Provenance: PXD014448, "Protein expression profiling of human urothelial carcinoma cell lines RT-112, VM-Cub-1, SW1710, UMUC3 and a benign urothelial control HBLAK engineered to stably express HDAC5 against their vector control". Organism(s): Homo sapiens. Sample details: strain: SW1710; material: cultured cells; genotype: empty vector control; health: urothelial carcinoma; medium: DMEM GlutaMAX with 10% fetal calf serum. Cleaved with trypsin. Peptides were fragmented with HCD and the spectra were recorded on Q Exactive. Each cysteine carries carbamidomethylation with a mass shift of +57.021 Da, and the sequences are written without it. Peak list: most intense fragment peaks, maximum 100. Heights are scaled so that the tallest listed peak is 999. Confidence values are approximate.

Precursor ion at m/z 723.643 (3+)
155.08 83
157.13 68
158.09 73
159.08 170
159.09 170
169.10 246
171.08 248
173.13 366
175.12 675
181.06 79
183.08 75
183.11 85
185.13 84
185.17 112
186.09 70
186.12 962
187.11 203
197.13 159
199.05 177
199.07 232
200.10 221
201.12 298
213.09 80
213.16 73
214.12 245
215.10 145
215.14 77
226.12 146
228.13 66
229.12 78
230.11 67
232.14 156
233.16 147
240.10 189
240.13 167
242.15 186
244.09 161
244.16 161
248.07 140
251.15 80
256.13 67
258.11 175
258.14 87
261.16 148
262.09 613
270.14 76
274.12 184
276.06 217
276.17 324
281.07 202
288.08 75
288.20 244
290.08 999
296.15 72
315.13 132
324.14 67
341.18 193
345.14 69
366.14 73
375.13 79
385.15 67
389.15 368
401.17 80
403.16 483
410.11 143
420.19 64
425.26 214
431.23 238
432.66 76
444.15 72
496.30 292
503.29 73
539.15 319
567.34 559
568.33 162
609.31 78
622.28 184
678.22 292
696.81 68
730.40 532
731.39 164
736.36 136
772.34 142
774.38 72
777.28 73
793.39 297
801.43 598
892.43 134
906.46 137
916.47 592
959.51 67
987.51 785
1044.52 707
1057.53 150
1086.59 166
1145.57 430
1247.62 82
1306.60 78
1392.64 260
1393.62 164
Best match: CELCDVSCTGADAYAAHIR (very strong, 99%)
Molecular formula: C87H137N27O32S3; Calculated mass: 2167.9085 Da; Bond coverage: 15 of 18; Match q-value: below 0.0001; Species: Homo sapiens
Assignments:
- y1, 175.12
- y2, 288.20
- y3, 425.26
- y4, 496.30
- y5, 567.34
- y6, 730.40
- y7, 801.43
- y8, 916.47
- y9, 987.51
- y10, 1044.52
- y11, 1145.57
- y13, 1392.64
- y13^2, 696.81
- b2, 290.08
- b3, 403.16
- b5, 678.22
- b6, 777.28
- y1-NH3, 158.09
- b3-H2O, 385.15
- a2, 262.09
- internal-TG, 159.08
- internal-VS-H2O, 169.10
- internal-VS, 187.11
- internal-DV, 215.10
- internal-TGA, 230.11
- internal-GAD, 244.09
- internal-SC, 248.07
- internal-HI, 251.15
- internal-ADA, 258.11
- internal-LC, 274.12
- internal-CD, 276.06
- internal-GADA, 315.13
- internal-TGAD, 345.14
- internal-CDV, 375.13
- internal-LCD, 389.15